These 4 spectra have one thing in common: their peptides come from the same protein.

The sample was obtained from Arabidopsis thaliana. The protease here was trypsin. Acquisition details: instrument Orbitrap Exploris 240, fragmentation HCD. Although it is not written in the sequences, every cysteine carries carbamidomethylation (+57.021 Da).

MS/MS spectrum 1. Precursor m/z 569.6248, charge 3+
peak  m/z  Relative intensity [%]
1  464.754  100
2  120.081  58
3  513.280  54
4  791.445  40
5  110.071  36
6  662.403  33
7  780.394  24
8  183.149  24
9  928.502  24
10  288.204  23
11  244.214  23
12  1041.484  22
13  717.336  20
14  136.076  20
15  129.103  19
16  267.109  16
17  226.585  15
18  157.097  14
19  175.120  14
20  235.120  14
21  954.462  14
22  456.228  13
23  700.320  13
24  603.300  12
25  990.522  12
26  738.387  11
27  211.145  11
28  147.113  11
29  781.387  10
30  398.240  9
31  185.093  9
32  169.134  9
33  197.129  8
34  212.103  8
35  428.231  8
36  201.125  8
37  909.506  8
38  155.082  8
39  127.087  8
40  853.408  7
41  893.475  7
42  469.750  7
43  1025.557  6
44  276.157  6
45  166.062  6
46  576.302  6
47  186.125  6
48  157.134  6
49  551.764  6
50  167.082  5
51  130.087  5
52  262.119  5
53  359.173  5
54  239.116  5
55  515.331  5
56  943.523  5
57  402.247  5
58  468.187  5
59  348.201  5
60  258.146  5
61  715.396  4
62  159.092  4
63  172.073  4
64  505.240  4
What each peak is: y1 +K (147.113), y2 +E (276.157), y5 +GKD (576.302), y7 +GF (780.394), y8 +L (893.475), y9 +P (990.522), b2 +PG (155.082), b3 +G (212.103), b5 +PF (456.228), b6 +F (603.300), b7 +N (717.336), y1-H2O (129.103), y1-NH3 (130.087), y2-H2O (258.146), b7-NH3 (700.320), a2 (127.087), a5 (428.231), internal GFG (262.119), internal FNP (359.173), imm(F) (120.081)
Plausible peptides:
* PGGPFFNPLGFGKDEK - confident

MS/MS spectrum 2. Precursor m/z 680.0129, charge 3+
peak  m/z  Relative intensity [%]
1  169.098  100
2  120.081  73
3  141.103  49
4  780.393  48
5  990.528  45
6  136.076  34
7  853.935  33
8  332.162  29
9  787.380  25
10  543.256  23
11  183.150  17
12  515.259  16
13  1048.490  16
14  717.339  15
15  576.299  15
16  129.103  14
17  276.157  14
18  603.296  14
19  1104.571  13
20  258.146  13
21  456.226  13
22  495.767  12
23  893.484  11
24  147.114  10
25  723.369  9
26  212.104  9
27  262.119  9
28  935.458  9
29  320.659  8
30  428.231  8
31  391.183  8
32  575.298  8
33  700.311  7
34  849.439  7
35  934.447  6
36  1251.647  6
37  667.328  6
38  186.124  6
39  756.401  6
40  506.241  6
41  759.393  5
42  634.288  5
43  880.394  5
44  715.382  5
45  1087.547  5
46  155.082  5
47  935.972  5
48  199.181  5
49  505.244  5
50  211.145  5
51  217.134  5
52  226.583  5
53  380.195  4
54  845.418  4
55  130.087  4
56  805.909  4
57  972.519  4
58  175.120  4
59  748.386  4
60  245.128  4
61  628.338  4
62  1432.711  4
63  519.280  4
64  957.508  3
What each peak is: y1 +K (147.114), y2 +E (276.157), y3 +D (391.183), y4 +K (519.280), y5 +G (576.299), y6 +F (723.369), y7 +G (780.393), y8 +L (893.484), y9 +P (990.528), y9++ (495.767), y10 +N (1104.571), y11 +F (1251.647), y13++ +PF (748.386), y16++ +PGG (853.935), y17++ +Y (935.458), b2 +PA (169.098), b3 +Y (332.162), b6 +PGG (543.256), b8 +PF (787.380), b9 +F (934.447), b10 +N (1048.490), y1-H2O (129.103), y1-NH3 (130.087), y2-H2O (258.146), y9-H2O (972.519), y10-NH3 (1087.547), y16-NH3++ (845.418), a2 (141.103), a6 (515.259), internal PG (155.082), internal PL-CO (183.150), internal GK (186.124), internal PL (211.145), internal NP (212.104), internal PF-CO (217.134), internal PF (245.128), internal FN (262.119), internal PGGPF (456.226), internal PFFN (506.241), internal PFFNP (603.296), imm(F) (120.081), imm(Y) (136.076)
Plausible peptides:
* PAYPGGPFFNPLGFGKDEK - confident

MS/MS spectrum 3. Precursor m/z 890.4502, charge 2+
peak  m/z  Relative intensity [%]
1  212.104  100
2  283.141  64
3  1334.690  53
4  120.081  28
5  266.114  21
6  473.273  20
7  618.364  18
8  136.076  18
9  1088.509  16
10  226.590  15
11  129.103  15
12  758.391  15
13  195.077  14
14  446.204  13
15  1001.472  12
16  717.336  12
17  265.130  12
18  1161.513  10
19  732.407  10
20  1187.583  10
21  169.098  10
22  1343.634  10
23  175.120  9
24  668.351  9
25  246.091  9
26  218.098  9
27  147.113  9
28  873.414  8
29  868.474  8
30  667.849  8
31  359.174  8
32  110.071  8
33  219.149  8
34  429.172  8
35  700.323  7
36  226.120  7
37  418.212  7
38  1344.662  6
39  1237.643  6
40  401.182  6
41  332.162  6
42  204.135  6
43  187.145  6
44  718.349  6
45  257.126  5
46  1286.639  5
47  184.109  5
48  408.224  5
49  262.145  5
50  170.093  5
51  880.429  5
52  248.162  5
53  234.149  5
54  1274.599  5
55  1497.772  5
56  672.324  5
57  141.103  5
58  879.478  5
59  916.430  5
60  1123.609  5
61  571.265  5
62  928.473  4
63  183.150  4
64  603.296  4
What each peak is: y1 +K (147.113), y2 +G (204.135), y4 +GF (408.224), y6 +PL (618.364), y7 +N (732.407), y8 +F (879.478), y10 +PF (1123.609), y12 +GG (1237.643), y13 +P (1334.690), y13++ (667.849), y14 +Y (1497.772), b2 +NP (212.104), b3 +A (283.141), b4 +Y (446.204), y1-H2O (129.103), b2-NH3 (195.077), b3-H2O (265.130), b3-NH3 (266.114), b4-NH3 (429.172), a2 (184.109), a4 (418.212), internal PA-CO (141.103), internal PA (169.098), internal PAY (332.162), internal FNP (359.174), internal PFFNP (603.296), imm(F) (120.081), imm(Y) (136.076), y13++ 13C (668.351)
Plausible peptides:
* NPAYPGGPFFNPLGFGK - confident

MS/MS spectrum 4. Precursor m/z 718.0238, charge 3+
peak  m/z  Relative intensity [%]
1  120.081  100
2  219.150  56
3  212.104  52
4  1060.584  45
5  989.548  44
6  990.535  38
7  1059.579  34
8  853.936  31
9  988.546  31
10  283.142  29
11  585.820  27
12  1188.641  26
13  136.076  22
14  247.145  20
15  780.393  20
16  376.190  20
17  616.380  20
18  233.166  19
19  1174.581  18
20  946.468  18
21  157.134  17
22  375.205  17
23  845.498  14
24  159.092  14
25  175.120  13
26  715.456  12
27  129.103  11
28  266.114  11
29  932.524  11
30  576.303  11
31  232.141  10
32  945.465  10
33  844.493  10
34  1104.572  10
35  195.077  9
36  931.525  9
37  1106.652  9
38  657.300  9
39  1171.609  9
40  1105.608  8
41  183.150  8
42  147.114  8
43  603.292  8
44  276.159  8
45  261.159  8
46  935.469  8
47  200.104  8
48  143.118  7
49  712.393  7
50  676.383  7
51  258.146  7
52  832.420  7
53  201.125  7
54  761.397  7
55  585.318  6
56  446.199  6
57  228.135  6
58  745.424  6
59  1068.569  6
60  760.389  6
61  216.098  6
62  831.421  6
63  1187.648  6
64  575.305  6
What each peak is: y1 +K (147.114), y2 +E (276.159), y5 +GKD (576.303), y7 +GF (780.393), y9 +PL (990.535), y10 +N (1104.572), y16++ (853.936), y17++ +Y (935.469), b2 +NP (212.104), b3 +A (283.142), b7 (657.300), y1-H2O (129.103), y2-H2O (258.146), b2-NH3 (195.077), b3-NH3 (266.114), internal LGFG (375.205), internal PFFNP (603.292), imm(F) (120.081), imm(Y) (136.076)
Plausible peptides:
* NPAYPGGPFFNPLGFGKDEK - confident

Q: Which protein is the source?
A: Photosystem I chlorophyll a/b-binding protein 3-1, chloroplastic (LHCA3, Q9SY97).

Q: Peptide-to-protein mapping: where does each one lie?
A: NPAYPGGPFFNPLGFGK (197-213), NPAYPGGPFFNPLGFGKDEK (197-216), PAYPGGPFFNPLGFGKDEK (198-216), PGGPFFNPLGFGKDEK (201-216).

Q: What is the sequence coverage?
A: covered=20; length=273 residues; coverage=7%